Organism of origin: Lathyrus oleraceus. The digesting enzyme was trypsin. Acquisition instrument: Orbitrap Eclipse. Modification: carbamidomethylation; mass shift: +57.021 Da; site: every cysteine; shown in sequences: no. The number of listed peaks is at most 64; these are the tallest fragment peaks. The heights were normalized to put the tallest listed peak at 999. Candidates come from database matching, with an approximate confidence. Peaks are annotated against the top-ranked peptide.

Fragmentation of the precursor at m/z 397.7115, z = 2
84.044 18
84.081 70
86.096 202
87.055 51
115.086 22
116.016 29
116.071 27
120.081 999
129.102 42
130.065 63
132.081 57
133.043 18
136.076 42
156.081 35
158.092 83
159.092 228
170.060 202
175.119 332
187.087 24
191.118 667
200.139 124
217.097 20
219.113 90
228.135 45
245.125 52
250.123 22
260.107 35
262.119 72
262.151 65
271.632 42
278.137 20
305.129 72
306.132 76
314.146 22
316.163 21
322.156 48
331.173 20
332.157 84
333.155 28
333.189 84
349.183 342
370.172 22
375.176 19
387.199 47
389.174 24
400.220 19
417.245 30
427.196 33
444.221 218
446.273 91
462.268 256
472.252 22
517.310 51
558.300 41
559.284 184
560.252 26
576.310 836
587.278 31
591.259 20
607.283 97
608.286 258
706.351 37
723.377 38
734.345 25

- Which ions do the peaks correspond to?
  y(1)+ +R: 175.119
y(2)+ +S: 262.151
y(3)+ +S: 349.183
y(4)+ +I: 462.268
y(5)+ +N: 576.310
y(6)+ +F: 723.377
b(2)+ +AF: 219.113
b(3)+ +N: 333.155
y(1)-NH3+: 158.092
y(2)-NH3+: 245.125
y(3)-H2O+: 331.173
y(3)-NH3+: 332.157
y(5)-H2O+: 558.300
y(5)-NH3+: 559.284
y(6)-NH3+: 706.351
a(2)+: 191.118
internal NI-CO: 200.139
internal NI: 228.135
internal FN: 262.119
imm. L/I: 86.096
imm. N: 87.055
imm. F: 120.081

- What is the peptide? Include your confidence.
  AFNISSR (0.99)

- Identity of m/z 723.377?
  m/z 723.377 represents y(6)+, namely the last 6 residues (FNISSR), charge 1+.

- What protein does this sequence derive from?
  Phosphate transporter (KIW84_043429, A0A9D5AUP7, Pisum sativum), residues 144 to 150 (shared; other genes: 4).